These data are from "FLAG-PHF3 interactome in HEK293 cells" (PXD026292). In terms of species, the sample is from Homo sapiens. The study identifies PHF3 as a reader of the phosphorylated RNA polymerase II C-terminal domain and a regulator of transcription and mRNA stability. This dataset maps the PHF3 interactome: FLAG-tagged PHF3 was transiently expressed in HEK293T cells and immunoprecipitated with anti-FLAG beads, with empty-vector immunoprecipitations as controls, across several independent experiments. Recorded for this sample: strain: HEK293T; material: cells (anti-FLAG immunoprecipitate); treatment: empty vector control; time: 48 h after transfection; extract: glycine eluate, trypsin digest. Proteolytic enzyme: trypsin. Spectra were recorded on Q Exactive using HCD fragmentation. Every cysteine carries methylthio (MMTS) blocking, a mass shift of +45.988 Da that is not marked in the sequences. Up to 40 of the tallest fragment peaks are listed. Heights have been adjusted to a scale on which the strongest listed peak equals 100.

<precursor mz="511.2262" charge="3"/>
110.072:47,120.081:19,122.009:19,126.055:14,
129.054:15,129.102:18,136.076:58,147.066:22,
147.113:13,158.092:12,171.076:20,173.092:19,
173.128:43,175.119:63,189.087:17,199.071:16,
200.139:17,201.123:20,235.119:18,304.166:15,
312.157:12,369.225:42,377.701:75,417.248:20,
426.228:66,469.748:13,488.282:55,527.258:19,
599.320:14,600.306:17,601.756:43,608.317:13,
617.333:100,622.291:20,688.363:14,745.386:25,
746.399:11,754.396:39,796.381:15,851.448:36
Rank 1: ESLCDSPHQNLSR
P(correct): 0.99
Runners-up: n/a
Precursor mass error: +0.8 ppm; Explained intensity: 59%; Backbone bonds with an ion: 7 of 12; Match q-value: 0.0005; From protein: U2 snRNP-associated SURP motif-containing protein (U2SURP, O15042); Taxon: Homo sapiens; Precursor neutral mass: 1530.657 Da; Residues whose order the peaks leave open: E1-L3, Q9-S12
Marked peaks:
110.072:47 [imm(H)],120.081:19 [?],122.009:19 [?],126.055:14 [?],
129.054:15 [?],129.102:18 [?],136.076:58 [?],147.066:22 [?],
147.113:13 [?],158.092:12 [y1-NH3+],171.076:20 [?],173.092:19 [?],
173.128:43 [SL-CO internal],175.119:63 [y1+],189.087:17 [a2+],199.071:16 [b2-H2O+],
200.139:17 [?],201.123:20 [SL internal],235.119:18 [PH internal],304.166:15 [?],
312.157:12 [b3-H2O+],369.225:42 [?],377.701:75 [y6++],417.248:20 [?],
426.228:66 [y7++],469.748:13 [y8++],488.282:55 [?],527.258:19 [y9++],
599.320:14 [y5-H2O+],600.306:17 [y5-NH3+],601.756:43 [y10++],608.317:13 [?],
617.333:100 [y5+],622.291:20 [?],688.363:14 [?],745.386:25 [?],
746.399:11 [?],754.396:39 [y6+],796.381:15 [?],851.448:36 [y7+]